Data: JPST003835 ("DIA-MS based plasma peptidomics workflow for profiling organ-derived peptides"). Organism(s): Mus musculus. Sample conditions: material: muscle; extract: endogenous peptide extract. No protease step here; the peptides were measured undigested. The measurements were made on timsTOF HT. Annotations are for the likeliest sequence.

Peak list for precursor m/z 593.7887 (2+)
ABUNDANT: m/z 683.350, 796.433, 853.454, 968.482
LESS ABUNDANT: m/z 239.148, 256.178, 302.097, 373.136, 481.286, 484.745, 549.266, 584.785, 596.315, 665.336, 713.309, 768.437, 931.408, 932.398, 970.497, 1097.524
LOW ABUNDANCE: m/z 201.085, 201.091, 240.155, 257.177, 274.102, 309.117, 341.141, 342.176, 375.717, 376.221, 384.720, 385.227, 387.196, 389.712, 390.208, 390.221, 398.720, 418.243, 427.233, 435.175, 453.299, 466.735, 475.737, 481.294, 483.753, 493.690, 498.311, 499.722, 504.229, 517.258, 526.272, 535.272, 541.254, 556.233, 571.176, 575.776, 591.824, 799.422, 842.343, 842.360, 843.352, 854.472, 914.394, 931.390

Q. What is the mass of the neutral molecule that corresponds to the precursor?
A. 1185.563 Da, i.e. (m/z − 1.00728) × 2.

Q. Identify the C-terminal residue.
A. A, that is, alanine.

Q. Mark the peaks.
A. 504.229 -> y(5), 931.408 -> y(9), 256.178 -> b(2) +VR, 481.286 -> b(4) +PQ, 596.315 -> b(5) +D, 683.350 -> b(6) +S, 342.176 -> b(6)++, 796.433 -> b(7) +I, 398.720 -> b(7)++, 853.454 -> b(8) +G, 427.233 -> b(8)++, 968.482 -> b(9) +D, 484.745 -> b(9)++, 1097.524 -> b(10) +E, 549.266 -> b(10)++, 201.085 -> y(2)-H2O, 373.136 -> y(4)-H2O, 239.148 -> b(2)-NH3, 665.336 -> b(6)-H2O, 389.712 -> b(7)-H2O++, 390.208 -> b(7)-NH3++, 475.737 -> b(9)-H2O++, 768.437 -> a(7), 584.785 -> p-H2O++, 302.097 -> internal GDE

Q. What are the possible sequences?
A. VRPQDSIGDEA
Confidence: very high, 99%

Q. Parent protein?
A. Seminal vesicle secretory protein 4 (Svs4, P18419), residues 57 to 67.

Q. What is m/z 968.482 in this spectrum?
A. Assignment for m/z 968.482: b(9), i.e. the first 9 residues (VRPQDSIGD), charge 1+.

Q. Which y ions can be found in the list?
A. y5 and y9.

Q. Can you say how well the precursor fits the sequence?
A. The m/z calculates to 593.7886, so the error is +0.2 ppm.